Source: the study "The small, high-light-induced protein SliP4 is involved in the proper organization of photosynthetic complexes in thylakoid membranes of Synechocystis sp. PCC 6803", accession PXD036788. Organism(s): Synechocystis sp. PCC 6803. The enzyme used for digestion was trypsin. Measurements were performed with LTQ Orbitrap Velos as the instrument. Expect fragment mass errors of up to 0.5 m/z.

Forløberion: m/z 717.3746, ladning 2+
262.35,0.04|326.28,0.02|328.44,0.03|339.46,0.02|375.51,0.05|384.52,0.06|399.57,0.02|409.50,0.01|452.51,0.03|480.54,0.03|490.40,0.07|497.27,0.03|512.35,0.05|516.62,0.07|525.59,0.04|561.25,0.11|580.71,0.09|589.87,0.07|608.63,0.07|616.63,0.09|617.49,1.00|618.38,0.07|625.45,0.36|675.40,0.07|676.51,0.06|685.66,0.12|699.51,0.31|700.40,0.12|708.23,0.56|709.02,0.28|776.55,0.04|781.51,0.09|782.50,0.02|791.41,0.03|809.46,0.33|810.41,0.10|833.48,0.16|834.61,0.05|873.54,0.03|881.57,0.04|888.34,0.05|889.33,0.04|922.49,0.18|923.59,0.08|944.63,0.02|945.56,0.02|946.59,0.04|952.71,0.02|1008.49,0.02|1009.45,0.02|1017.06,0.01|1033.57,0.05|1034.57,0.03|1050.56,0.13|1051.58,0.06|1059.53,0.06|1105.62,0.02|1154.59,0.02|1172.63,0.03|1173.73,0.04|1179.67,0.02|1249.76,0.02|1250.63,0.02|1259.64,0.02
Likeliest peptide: LAAQQLTM(ox)ADLSR, probability 99%
Modifications: oxidation on M8; Formula: C59H104N18O21S; Monoisotopic mass: 1432.7344 Da; Mass error: +0.2 ppm; Intensity explained: 34%; Bonds covered: 10 of 12; Source protein: Cation or drug efflux system protein (slr2131, P73998); Protein positions: 195-207; Taxon: Synechocystis sp.; Measured neutral mass: 1432.735 Da
Assignments: 262.35: y2, 490.40: y4, 561.25: y5, 809.46: y7, 922.49: y8, 1050.56: y9, 589.87: y10(2+), 1249.76: y11, 512.35: b5, 873.54: b8, 944.63: b9, 1059.53: b10, 1172.63: b11, 1259.64: b12, 791.41: y7-H2O, 1033.57: y9-NH3, 616.63: y11-H2O(2+), 1154.59: b11-H2O, 625.45: b6 or y11(2+), 810.41: y7 iso1, 923.59: y8 iso1, 1034.57: y9-NH3 iso1, 1051.58: y9 iso1, 1250.63: y11 iso1